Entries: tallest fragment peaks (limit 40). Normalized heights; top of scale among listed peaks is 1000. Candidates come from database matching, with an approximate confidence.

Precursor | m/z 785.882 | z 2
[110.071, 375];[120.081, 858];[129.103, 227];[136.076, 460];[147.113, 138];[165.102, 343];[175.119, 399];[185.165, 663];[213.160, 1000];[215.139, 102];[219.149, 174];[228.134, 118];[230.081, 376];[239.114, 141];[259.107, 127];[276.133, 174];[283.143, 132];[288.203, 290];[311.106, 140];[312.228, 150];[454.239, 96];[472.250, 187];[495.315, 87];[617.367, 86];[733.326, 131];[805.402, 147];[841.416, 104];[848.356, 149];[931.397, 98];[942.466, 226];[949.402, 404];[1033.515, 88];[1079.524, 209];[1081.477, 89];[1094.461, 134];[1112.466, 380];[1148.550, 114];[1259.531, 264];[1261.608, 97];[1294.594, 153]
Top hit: VLVFYTDC[Carbamidomethyl]THTSK
Certainty: 99%
Modified residues: carbamidomethylation on C8
Calculated monoisotopic mass: 1569.7497 Da
Backbone bonds with an ion: 8 of 12
Stretches of unproven order: V1-L2, C8-T9, H10-S12
Marked peaks: y1 147.113, y4 472.250, y6 733.326, y7 848.356, y8 949.402, y9 1112.466, y10 1259.531, b2 213.160, b3 312.228, y1-H2O 129.103, y4-H2O 454.239, y8-H2O 931.397, y9-H2O 1094.461, a2 185.165, internal-TH 239.114, H immonium 110.071, F immonium 120.081, Y immonium 136.076

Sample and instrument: Species: Schistosoma mansoni. Sample details: material: male head; time: adult, 45 days after mouse infection; sex: male. Proteins were subjected to digestion with trypsin.